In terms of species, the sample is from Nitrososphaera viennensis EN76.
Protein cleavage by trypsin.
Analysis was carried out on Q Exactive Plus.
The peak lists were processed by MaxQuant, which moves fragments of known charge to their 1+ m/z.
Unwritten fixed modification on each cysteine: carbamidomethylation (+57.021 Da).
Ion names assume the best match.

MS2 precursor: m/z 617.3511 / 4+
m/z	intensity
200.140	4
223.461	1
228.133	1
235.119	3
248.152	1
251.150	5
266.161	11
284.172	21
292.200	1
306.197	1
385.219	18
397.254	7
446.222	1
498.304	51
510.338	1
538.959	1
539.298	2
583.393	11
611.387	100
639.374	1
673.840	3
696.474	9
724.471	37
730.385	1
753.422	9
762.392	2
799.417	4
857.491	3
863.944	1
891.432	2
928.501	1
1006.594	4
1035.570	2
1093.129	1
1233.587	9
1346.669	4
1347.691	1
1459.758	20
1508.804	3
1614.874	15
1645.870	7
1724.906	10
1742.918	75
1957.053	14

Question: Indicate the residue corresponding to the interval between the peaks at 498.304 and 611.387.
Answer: The spacing of 113.083 matches leucine or isoleucine (L/I), whose residue mass is 113.084.

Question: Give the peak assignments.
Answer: 284.172 (y2 +HK) | 397.254 (y3 +L) | 510.338 (y4 +I) | 639.374 (y5 +E) | 753.422 (y6 +N) | 1508.804 (y12) | 1645.870 (y13 +H) | 1742.918 (y14 +P) | 928.501 (y15++ +I) | 385.219 (b3 +RLD) | 498.304 (b4 +L) | 611.387 (b5 +I) | 306.197 (b5++) | 724.471 (b6 +I) | 857.491 (b14++) | 1957.053 (b16 +NE) | 1035.570 (b17++ +I) | 266.161 (y2-H2O) | 1724.906 (y14-H2O) | 583.393 (a5) | 696.474 (a6) | 235.119 (int PH) | 251.150 (int LH) | 762.392 (int PHERLE)

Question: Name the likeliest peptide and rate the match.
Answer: {"RLDLIIPHERLEEVNEILHK": 0.99}

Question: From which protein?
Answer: Nitrogen regulatory protein P-II (NVIE_014570, A0A060HJJ5), residues 3 to 22.

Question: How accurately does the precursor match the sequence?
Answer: Calculation gives m/z 617.3511, hence an error of -0.1 ppm.

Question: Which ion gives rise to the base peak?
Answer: m/z 611.387 is due to b5, that is, the first 5 residues (RLDLI), charge 1+.